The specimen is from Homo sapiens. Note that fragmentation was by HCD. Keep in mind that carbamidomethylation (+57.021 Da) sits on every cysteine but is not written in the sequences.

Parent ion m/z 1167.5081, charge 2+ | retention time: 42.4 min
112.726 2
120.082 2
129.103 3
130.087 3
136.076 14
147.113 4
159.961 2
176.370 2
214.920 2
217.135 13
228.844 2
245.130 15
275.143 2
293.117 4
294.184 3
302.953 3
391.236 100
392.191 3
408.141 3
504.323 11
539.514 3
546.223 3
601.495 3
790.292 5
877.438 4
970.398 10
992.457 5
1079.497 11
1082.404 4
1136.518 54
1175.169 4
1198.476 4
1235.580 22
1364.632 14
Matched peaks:
147.11 → y1 +K
294.18 → y2 +F
391.24 → y3 +P
504.32 → y4 +I
877.44 → y7 +DEE
992.46 → y8 +D
1079.50 → y9 +S
1136.52 → y10 +G
1235.58 → y11 +V
1364.63 → y12 +E
970.40 → b8
130.09 → y1-NH3
546.22 → b5-H2O
790.29 → b7-NH3
1082.40 → b9-NH3
129.10 → a2
217.14 → int PF-CO
245.13 → int PF
293.12 → int YE
408.14 → int YED
120.08 → imm. F
136.08 → imm. Y
Call: GVYEDENYEVGSDDEEIPFK, probability 99%
Mods: none | Molecular formula: C102H144N22O41 | Precursor mass error: +6.7 ppm | Bonds covered: 10 of 19 | Source protein: E3 ubiquitin-protein ligase RNF113A (RNF113A, O15541) | Organism: Homo sapiens | Observed mass: 2333.002 Da | Order taken from the database: G1-Y8, D14-E16